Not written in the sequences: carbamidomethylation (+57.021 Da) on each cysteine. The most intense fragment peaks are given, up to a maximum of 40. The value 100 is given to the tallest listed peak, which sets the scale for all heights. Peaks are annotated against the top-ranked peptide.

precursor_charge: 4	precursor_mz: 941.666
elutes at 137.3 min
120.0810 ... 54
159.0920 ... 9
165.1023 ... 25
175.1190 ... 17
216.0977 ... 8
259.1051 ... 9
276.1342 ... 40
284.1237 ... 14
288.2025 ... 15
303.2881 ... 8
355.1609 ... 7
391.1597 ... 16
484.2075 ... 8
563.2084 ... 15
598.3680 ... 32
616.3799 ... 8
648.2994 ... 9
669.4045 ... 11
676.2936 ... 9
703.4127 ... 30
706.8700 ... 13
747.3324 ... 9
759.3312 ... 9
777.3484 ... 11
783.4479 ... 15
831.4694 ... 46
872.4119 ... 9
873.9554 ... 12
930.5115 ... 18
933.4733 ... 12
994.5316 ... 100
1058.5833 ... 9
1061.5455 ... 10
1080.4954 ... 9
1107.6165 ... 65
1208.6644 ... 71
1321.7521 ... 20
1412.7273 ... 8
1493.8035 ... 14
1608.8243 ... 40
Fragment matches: 175.1190 y1 +R | 598.3680 y5 | 669.4045 y6 +A | 783.4479 y7 +N | 930.5115 y8 +F | 1058.5833 y10 +GA | 1412.7273 y14 | 706.8700 y14(2+) | 747.3324 b7 | 284.1237 PAD internal | 355.1609 APAD internal | 120.0810 imm F
Assignment: GVNFAEEPMQSDSEDGEEEEAAPADAGAFNAPVINR
Reliability: low
Precursor neutral mass: 3762.635 Da
Probable second peptide in the scan: FQDGDLTLYQSNTILR (2+), giving 276.1342 b2 | 288.2025 y2 | 391.1597 b3 | 563.2084 b5 | 616.3799 y5 | 676.2936 b6 | 703.4127 y6 | 831.4694 y7 | 994.5316 y8 | 1107.6165 y9 | 1208.6644 y10 | 1321.7521 y11 | 1493.8035 y13 | 1608.8243 y14

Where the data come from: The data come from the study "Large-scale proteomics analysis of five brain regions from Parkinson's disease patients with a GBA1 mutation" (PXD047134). The sample is from Homo sapiens. Recorded for this sample: material: brain tissue; clinical group: idiopathic Parkinson's disease. Digest: trypsin. MS instrument: Q Exactive HF | fragmentation: HCD.